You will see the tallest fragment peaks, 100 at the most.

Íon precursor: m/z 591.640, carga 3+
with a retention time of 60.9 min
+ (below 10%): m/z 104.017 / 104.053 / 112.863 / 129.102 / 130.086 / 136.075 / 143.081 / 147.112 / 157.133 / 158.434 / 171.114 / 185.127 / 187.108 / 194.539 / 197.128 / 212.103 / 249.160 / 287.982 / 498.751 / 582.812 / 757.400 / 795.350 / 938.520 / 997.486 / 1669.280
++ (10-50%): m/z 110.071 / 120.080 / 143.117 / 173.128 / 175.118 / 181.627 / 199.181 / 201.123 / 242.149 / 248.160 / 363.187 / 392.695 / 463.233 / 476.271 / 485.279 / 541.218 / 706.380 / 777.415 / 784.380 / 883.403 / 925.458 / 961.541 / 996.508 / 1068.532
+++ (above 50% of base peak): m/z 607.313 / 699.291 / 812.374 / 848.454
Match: SAMHNTGILAAVMLDTK 99%
Theoretical neutral mass: 1771.8961 Da
Matched intensity: 69%
Bond coverage: 11 of 16
Protein match: Pyruvate kinase (MAH20.13, Q9FNN1)
Location: 70-86
Taxon: Arabidopsis thaliana
Ion assignments: y1 (147.112), y2 (248.160), y3 (363.187), y4 (476.271), y5 (607.313), y6 (706.380), y7 (777.415), y8 (848.454), y9 (961.541), b5 (541.218), b7 (699.291), b8 (812.374), b9 (925.458), b9++ (463.233), b10++ (498.751), y1-H2O (129.102), y1-NH3 (130.086), b8-NH3 (795.350), a8 (784.380), int AA (143.081), int GI-CO (143.117), int LA-CO (157.133), int GI (171.114), int LA (185.127), int AAV (242.149), immonium M (104.053), immonium H (110.071)

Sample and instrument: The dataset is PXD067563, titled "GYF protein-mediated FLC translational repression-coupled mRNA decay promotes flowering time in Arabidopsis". Species: Arabidopsis thaliana. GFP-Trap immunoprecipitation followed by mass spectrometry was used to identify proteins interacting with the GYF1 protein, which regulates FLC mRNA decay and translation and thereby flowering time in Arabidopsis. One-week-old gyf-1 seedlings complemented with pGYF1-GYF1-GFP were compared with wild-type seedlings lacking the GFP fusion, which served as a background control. Sample details: material: seedlings; time: 1 week old; genotype: gyf-1 complemented with pGYF1-GYF1-GFP; treatment: GFP-Trap pull-down; extract: GFP-Trap immunoprecipitate, on-bead digest. Proteolytic enzyme: trypsin. Instrument and fragmentation method: Orbitrap Eclipse, HCD.